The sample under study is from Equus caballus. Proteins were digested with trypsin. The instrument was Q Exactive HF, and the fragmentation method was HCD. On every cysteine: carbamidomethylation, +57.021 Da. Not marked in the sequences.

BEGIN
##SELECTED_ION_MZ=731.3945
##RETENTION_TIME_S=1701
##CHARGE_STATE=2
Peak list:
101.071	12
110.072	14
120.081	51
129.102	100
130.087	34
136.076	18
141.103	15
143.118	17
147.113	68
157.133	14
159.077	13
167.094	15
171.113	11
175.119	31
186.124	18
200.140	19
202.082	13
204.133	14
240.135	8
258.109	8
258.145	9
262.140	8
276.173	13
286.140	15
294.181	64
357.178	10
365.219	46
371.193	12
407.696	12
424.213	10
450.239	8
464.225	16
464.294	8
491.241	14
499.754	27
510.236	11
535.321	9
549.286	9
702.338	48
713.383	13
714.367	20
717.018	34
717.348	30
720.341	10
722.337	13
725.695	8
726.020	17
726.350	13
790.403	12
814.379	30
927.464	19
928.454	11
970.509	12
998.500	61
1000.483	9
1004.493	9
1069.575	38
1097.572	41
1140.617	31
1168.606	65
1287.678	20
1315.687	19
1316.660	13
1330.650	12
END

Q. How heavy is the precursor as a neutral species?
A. 1460.774 Da, obtained as 2 × (m/z − 1.00728).

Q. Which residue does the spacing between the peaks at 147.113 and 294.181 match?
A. The gap is 147.068, which matches phenylalanine (F), residue mass 147.068.

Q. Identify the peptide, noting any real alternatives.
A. SNAQRQEIAVAFK
Certainty: 0.99

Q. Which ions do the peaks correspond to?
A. [(147.113, "y1"), (294.181, "y2"), (365.219, "y3"), (535.321, "y5"), (202.082, "b2"), (814.379, "b7"), (407.696, "b7^2+"), (927.464, "b8"), (998.500, "b9"), (499.754, "b9^2+"), (1097.572, "b10"), (549.286, "b10^2+"), (1168.606, "b11"), (1315.687, "b12"), (129.102, "y1-H2O"), (130.087, "y1-NH3"), (491.241, "b9-NH3^2+"), (970.509, "a9"), (1069.575, "a10"), (1140.617, "a11"), (1287.678, "a12"), (143.118, "int(AV-CO)"), (171.113, "int(AV)"), (258.109, "int(QE)"), (371.193, "int(QEI)"), (101.071, "Imm-Q"), (120.081, "Imm-F")]

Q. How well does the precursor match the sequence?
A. Theoretical m/z = 731.3941, thus error = +0.6 ppm.

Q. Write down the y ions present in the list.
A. y1, y2, y3 and y5.